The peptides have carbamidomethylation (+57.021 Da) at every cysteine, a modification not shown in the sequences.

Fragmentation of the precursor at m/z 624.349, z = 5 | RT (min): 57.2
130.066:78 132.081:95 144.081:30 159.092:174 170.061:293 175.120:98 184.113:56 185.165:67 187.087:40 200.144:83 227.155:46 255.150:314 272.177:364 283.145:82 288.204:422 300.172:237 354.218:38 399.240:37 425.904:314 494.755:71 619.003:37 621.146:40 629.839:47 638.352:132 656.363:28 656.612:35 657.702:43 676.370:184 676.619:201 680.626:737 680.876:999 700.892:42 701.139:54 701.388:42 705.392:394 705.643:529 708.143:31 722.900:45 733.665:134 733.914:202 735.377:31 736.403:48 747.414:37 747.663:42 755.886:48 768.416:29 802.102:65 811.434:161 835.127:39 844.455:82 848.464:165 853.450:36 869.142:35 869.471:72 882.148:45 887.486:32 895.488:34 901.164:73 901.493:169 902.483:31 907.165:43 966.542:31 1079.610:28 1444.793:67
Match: WLVPGWRLGWILIHDRRDIFGNEIR
Probability: 90%
PTMs: none | Molecular formula: C147H221N43O33 | Intensity explained: 28% | Backbone bonds with an ion: 8 of 24 | Residues the ladder does not order: W1-L2, P4-D15, R16-D18, F20-N22
Assigned peaks: imm(W) at 159.092, y1 at 175.120, a2 at 272.177, y2 at 288.204, b2 at 300.172, b3 at 399.240, y10 3+ at 425.904, y10-NH3 2+ at 629.839, y10 2+ at 638.352, y6 at 735.377, y12-NH3 2+ at 755.886, y7 at 848.464, b22 3+ at 901.164, b22 3+ isotope at 901.493, y22 3+ at 907.165

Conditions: The specimen is from Homo sapiens. The proteins underwent trypsin digestion. The peptide ions were fragmented by HCD.